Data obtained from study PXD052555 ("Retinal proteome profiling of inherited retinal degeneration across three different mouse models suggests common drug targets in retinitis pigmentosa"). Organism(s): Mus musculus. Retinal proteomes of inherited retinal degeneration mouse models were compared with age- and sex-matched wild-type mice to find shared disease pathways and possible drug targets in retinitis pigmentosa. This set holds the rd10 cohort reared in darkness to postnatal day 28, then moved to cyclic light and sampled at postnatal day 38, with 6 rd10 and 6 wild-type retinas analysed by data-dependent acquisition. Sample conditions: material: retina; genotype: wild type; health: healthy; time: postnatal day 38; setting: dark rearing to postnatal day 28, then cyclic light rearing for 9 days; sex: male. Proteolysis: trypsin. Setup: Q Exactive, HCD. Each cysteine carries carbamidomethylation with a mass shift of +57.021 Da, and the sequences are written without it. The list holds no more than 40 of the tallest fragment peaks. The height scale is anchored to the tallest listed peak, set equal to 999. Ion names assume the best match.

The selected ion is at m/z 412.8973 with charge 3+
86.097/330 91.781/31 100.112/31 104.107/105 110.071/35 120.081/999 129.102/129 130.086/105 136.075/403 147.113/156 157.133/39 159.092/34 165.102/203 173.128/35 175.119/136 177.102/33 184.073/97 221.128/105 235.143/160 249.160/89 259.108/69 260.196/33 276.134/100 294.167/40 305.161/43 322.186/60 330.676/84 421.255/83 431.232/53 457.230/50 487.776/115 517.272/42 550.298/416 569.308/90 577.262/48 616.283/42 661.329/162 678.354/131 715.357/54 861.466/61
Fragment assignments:
147.11 → y1 +K
260.20 → y2 +L
861.47 → y7
431.23 → y7^2
487.78 → y8^2 +I
569.31 → y9^2 +Y
129.10 → y1-H2O
130.09 → y1-NH3
235.14 → a2
86.10 → immonium L/I
136.08 → immonium Y
Potential peptides: {"VYIACRDVLK": 0.99}
Formula: C55H93N15O15S
Calculated monoisotopic mass: 1235.6696 Da
Intensity explained: 32%
Bond coverage: 5 of 9
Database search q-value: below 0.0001
Source protein: Retinol dehydrogenase 12 (Rdh12, Q8BYK4)
Residues: 66-75
Stretches of unproven order: A4-V8